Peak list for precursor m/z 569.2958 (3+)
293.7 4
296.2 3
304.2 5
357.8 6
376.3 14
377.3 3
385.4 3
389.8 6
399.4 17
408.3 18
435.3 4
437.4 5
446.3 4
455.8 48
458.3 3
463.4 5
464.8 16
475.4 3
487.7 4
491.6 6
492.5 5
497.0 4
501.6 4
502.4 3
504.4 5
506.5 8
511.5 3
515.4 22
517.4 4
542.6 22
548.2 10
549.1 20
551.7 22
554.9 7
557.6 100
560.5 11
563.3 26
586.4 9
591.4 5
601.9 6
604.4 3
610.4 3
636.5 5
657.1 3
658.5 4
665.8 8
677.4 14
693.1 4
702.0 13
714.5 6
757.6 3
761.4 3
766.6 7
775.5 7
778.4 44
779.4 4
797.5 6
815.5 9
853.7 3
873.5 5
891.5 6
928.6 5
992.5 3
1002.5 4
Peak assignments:
- y2+, 304.2
- y6++, 389.8
- b5++, 408.3
- y3+, 435.3
- y7++, 446.3
- b6-H2O++, 455.8
- b2+, 458.3
- b6++, 464.8
- b7++, 515.4
- y4+, 549.1
- prec-H2O+++, 563.3
- b3+, 586.4
- y5+, 677.4
- b10++, 702.0
- b4+, 714.5
- y6+, 778.4
- y6+ M+1, 779.4
- b5-H2O+, 797.5
- b5+, 815.5
- y7+, 891.5
- b6+, 928.6
- y8+, 992.5
Peptide call: [+229.1629]-DIQQTLTQNMER
Posterior probability: 99%
Mods: a TMT 6/10/11-plex tag on the N-terminus
Calculated monoisotopic mass: 1704.8668 Da
Precursor error: -0.7 ppm
Bond coverage: 9 of 11
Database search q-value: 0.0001
From protein: Exportin-5 (XPO5, Q9HAV4)
Location: 177-188
Taxon: Homo sapiens

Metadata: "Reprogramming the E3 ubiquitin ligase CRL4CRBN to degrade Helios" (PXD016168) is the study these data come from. In terms of species, the sample is from Homo sapiens. Sample conditions: run type: fraction series; strain: Jurkat; material: cells; health: T-cell acute lymphoblastic leukemia cell line; time: 4 hours; tmt channels: vehicle (DMSO) x3, ALV1 1 µM, ALV2 1 µM; fraction: 14. The enzyme used for digestion was trypsin. Instrument used: Orbitrap Fusion Lumos. Fragmentation used: CID. Fragment m/z values are accurate only to about 0.5.